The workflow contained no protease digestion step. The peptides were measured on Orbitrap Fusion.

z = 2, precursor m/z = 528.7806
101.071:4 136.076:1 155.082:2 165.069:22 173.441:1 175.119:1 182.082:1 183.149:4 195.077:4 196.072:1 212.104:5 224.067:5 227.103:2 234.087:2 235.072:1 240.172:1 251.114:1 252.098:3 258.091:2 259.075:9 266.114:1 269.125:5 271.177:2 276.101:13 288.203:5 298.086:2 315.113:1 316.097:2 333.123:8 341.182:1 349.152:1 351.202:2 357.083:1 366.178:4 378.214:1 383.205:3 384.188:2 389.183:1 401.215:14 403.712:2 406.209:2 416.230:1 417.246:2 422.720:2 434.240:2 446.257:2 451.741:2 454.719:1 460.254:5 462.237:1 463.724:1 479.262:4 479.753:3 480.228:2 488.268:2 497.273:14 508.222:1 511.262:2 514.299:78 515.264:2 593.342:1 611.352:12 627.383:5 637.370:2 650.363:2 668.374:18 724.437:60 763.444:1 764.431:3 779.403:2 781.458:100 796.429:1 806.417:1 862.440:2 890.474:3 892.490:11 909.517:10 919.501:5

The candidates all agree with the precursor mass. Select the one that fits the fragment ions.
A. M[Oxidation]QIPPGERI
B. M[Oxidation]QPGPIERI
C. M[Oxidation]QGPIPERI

Answer: C

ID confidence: 0.99
Peak identities:
| m/z | ion |
|---|---|
| 288.20 | y2 +RI |
| 417.25 | y3 +E |
| 514.30 | y4 +P |
| 627.38 | y5 +I |
| 724.44 | y6 +P |
| 781.46 | y7 +G |
| 909.52 | y8 +Q |
| 276.10 | b2 +M[Oxidation]Q |
| 333.12 | b3 +G |
| 271.18 | y2-NH3 |
| 497.27 | y4-NH3 |
| 763.44 | y7-H2O |
| 764.43 | y7-NH3 |
| 892.49 | y8-NH3 |
| 446.26 | y8-H2O 2+ |
| 212.10 | b2-CH4SO |
| 258.09 | b2-H2O |
| 259.08 | b2-NH3 |
| 269.13 | b3-CH4SO |
| 315.11 | b3-H2O |
| 316.10 | b3-NH3 |
| 366.18 | b4-CH4SO |
| 479.26 | b5-CH4SO |
| 454.72 | b8-NH3 2+ |
| 155.08 | int. GP |
| 227.10 | int. PE |
| 383.21 | int. PER |
| 593.34 | int. PIPER |
| 101.07 | immonium Q |